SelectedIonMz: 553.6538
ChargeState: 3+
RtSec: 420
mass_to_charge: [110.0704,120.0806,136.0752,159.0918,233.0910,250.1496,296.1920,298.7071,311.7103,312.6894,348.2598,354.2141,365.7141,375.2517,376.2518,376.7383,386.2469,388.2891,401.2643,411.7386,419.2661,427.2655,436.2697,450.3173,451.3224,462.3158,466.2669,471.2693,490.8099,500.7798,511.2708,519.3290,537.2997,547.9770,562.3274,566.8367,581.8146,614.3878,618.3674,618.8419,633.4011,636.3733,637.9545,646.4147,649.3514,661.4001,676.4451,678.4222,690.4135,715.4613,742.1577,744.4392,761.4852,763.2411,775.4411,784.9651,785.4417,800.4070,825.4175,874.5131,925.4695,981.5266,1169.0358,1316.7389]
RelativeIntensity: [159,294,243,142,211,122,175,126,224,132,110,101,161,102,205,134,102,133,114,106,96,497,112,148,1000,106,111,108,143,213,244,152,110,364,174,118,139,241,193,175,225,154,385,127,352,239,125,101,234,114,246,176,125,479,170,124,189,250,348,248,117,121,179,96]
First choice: [TMTpro]-AWVGGVGNYK[TMTpro] - secure
Modified residues: a TMTpro tag on the N-terminus and a TMTpro tag on K10; Calculated mass: 1657.9437 Da; Precursor error: -2.5 ppm; Matched intensity: 30%; From protein: Branched-chain-amino-acid aminotransferase, mitochondrial (BCAT2, O15382); Protein positions: 220-229; Taxon: Homo sapiens; Stretches of unproven order: G7-N8
Peaks accounted for: [(136.0752, "immonium Y"), (159.0918, "immonium W"), (348.2598, "a1"), (376.2518, "b1"), (451.3224, "y1"), (471.2693, "y6 2+"), (547.9770, "parent-NH3 3+"), (562.3274, "b2"), (614.3878, "y2"), (633.4011, "a3"), (661.4001, "b3"), (775.4411, "b5"), (785.4417, "y4"), (874.5131, "b6"), (981.5266, "y7-NH3")]

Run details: Sampled organism(s): Homo sapiens. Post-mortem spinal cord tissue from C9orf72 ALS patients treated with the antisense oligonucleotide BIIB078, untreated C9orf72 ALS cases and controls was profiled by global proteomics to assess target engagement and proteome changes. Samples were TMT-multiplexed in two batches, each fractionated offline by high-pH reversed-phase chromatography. Sample conditions: run type: fraction series; material: spinal cord tissue; extract: high-pH reversed-phase peptide fraction; fraction: 25. The digest was prepared with trypsin. MS/MS on Orbitrap Astral, fragmentation by HCD.